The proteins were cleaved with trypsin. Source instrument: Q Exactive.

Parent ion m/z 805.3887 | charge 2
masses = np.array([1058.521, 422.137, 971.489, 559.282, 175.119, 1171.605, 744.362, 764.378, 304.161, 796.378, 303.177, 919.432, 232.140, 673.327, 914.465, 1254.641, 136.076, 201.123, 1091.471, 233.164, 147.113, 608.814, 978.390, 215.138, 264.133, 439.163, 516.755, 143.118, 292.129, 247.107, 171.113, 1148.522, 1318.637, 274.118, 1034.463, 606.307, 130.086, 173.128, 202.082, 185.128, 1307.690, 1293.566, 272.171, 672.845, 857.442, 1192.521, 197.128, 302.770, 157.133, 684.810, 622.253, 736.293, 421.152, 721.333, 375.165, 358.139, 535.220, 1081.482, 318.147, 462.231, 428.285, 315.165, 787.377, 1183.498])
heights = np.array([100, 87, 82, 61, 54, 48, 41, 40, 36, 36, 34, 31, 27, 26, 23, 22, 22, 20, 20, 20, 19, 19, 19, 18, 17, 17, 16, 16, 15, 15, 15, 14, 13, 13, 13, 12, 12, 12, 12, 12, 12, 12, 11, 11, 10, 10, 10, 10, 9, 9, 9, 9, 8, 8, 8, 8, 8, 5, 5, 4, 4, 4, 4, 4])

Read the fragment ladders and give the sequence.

Charge 2+ and m/z 805.3887 put the neutral mass of the precursor at 1608.763 Da.

We read the y series from the C-terminus, starting from water plus a proton (19.018):
y1 175.119: +156.101 = R
y2 232.140: +57.021 = G
y4 462.231: +230.091 = a gap consistent with E + T, or M + V
y5 559.282: +97.051 = P
y6 673.327: +114.045 = N
y7 744.362: +71.035 = A
y8 857.442: +113.080 = L/I
y9 914.465: +57.023 = G
y10 971.489: +57.024 = G
y11 1058.521: +87.032 = S
y12 1171.605: +113.084 = L/I
y13 1318.637: +147.032 = M(+15.99)
Remaining mass between the last y ion and MH+: 291.13 = a gap consistent with Q + Y

The b series is read from the N-terminus and starts from a proton (1.007):
b2 292.129: +291.122 = a gap consistent with Q + Y
b3 439.163: +147.034 = M(+15.99)

Result: {291.122}M(ox)LSGGLANP{230.091}GR, incomplete where a mass is shown. Leu and Ile weigh the same, so both are written L.

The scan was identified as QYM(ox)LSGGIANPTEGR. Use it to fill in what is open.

QY weighs 291.122, for the gap of 291.122.
TE weighs 230.090, for the gap of 230.091.
Its calculated mass is 1608.757 Da, and the precursor gives 1608.763.

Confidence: high
Fragment matches:
136.076 → imm Y
143.118 → int(GI-28)
157.133 → int(IA-28)
171.113 → int(GI)
173.128 → int(LS-28)
175.119 → y1
185.128 → int(IA)
201.123 → int(LS)
202.082 → int(SGG)
232.140 → y2
264.133 → a2
274.118 → b2-18
292.129 → b2
315.165 → int(LSGG)
375.165 → b3-64
421.152 → b3-18
422.137 → b3-17
439.163 → b3
462.231 → y4
535.220 → b4-17
559.282 → y5
622.253 → b5-17
673.327 → y6
736.293 → b7-17
744.362 → y7
796.378 → precursor-18^2+
857.442 → y8
914.465 → y9
919.432 → b9-18
971.489 → y10
1034.463 → b10-17
1058.521 → y11
1171.605 → y12
1254.641 → y13-64
1318.637 → y13